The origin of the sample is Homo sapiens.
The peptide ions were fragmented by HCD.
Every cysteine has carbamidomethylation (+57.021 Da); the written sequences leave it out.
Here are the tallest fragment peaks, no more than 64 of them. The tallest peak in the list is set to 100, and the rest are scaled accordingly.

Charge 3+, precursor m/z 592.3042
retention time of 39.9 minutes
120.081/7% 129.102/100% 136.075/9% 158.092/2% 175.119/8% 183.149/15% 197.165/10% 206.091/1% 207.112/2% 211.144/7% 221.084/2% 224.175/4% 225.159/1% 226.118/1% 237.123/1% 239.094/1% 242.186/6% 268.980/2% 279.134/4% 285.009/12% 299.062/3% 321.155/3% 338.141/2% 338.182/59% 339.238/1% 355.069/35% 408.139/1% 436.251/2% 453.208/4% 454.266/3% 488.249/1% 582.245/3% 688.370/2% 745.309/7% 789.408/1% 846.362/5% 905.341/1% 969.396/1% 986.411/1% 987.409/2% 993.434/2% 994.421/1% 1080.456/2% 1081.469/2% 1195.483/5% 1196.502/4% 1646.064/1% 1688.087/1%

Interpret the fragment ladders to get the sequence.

From precursor m/z 592.3042 and charge 3+, the neutral mass comes to 1773.891 Da.

From a start of water plus a proton (19.018), the y ions read from the C-terminal end:
y1 175.119: +156.101 = R
y2 338.182: +163.063 = Y
y3 453.208: +115.026 = D
y4 582.245: +129.037 = E
y5 745.309: +163.064 = Y
y6 846.362: +101.053 = T
y7 993.434: +147.072 = F
y8 1080.456: +87.022 = S
y9 1195.483: +115.027 = D
What remains between the final y ion and the whole peptide (MH+)? 579.42 = residues not identified by this step

b series, reading in from the N-terminus, initial value a proton (1.007):
b2 242.186: +241.179 = possibly K + L/I (order not shown)
b3 339.238: +97.052 = P

b 339.238 plus y 1195.483 differs from the neutral mass plus two protons by 241.18 = possibly K + L/I (order not shown)

Putting the steps together: [241.179]P[241.18]DSFTYEDYR. This is not a full sequence.

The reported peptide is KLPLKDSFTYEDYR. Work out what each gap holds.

Gap 241.179 -> KL (241.179)
Gap 241.18 -> LK (241.179)
The peptide's calculated mass is 1773.894 Da.

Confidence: high
Fragment matches: 338.18 -> y2; 136.08 -> immonium Y; 175.12 -> y1; 120.08 -> immonium F; 745.31 -> y5; 242.19 -> b2; 846.36 -> y6; 1195.48 -> y9; 453.21 -> y3; 224.18 -> b2-H2O; 321.16 -> y2-NH3; 454.27 -> int PLKD; 582.25 -> y4; 993.43 -> y7; 1081.47 -> y8 iso1; 158.09 -> y1-NH3; 1080.46 -> y8; 339.24 -> b3; 225.16 -> b2-NH3; 408.14 -> int YED